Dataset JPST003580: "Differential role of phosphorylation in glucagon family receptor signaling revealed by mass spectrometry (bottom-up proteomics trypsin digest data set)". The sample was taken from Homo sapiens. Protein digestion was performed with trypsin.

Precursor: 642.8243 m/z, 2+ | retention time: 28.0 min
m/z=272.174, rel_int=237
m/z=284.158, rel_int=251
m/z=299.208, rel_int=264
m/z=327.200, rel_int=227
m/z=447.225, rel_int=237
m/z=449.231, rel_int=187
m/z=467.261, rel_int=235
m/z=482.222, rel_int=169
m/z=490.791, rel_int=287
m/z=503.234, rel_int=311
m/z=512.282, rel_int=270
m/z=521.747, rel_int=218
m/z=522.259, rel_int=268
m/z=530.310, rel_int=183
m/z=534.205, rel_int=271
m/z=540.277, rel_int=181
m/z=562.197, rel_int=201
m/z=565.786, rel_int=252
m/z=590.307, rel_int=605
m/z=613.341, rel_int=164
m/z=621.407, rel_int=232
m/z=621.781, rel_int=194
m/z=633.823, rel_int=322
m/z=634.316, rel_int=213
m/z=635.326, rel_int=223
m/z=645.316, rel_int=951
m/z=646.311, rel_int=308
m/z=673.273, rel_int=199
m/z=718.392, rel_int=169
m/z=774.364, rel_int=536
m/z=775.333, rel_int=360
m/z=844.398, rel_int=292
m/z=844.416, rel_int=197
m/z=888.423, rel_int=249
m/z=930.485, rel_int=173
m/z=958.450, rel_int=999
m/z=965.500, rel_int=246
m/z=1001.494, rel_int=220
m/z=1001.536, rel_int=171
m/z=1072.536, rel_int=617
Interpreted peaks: y2 272.174, a3 299.208, b3 327.200, y4 503.234, b5 512.282, parent-H2O^2+ 633.823, parent-NH3^2+ 634.316, y6 645.316, y8 844.416, y9 958.450
Sequence: [Carbamidomethyl]-VGLNAQAAC[Carbamidomethyl]APR, probability 0.65